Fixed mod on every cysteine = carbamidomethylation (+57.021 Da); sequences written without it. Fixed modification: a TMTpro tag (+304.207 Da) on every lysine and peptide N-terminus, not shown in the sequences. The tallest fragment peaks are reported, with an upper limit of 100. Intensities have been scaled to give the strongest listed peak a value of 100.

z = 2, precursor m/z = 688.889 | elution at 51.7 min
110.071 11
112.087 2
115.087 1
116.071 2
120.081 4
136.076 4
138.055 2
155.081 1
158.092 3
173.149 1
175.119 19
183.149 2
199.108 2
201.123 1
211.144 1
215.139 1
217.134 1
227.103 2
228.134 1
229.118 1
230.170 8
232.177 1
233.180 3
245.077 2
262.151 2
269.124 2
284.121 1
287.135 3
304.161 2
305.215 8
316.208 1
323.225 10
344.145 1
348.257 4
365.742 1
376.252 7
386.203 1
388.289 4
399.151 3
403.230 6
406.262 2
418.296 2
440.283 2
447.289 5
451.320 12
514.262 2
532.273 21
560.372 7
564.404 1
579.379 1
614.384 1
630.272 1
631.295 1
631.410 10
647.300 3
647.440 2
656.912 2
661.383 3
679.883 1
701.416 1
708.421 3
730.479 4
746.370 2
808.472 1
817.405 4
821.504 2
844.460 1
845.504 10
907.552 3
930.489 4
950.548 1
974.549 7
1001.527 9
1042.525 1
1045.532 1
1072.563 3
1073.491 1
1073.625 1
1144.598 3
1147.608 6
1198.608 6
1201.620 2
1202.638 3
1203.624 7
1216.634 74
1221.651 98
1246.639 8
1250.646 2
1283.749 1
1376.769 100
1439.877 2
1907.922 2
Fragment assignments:
| m/z | ion |
|---|---|
| 175.119 | y1 |
| 304.161 | y2 |
| 403.230 | y3 |
| 532.273 | y4 |
| 647.300 | y5 |
| 746.370 | y6 |
| 817.405 | y7 |
| 930.489 | y8 |
| 1001.527 | y9 |
| 376.252 | b1 |
| 447.289 | b2 |
| 560.372 | b3 |
| 631.410 | b4 |
| 730.479 | b5 |
| 845.504 | b6 |
| 974.549 | b7 |
| 1073.625 | b8 |
| 158.092 | y1-NH3 |
| 287.135 | y2-NH3 |
| 386.203 | y3-NH3 |
| 514.262 | y4-H2O |
| 630.272 | y5-NH3 |
| 348.257 | a1 |
| 679.883 | precursor-H2O^2 |
| 1376.769 | precursor |
| 344.145 | int VDE |
| 112.087 | immonium R-NH3 |
| 305.215 | whole tag |
Candidate: AALAVDEVER (0.99)
Formula: C53[13C]7H102N14[15N]2O20
Calculated mass: 1375.7632 Da
Cleavages seen: 9 of 9
Observed mass: 1375.763 Da

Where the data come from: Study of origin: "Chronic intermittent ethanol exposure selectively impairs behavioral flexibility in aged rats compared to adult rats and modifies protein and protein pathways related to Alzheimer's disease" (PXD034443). The sample was taken from Rattus norvegicus. Recorded for this sample: material: hippocampus; time: young adult (8 weeks old at start); tmt mix: ethanol gavage and water gavage rats; fraction: 15. Digest: trypsin. Spectra were acquired on Q Exactive HF.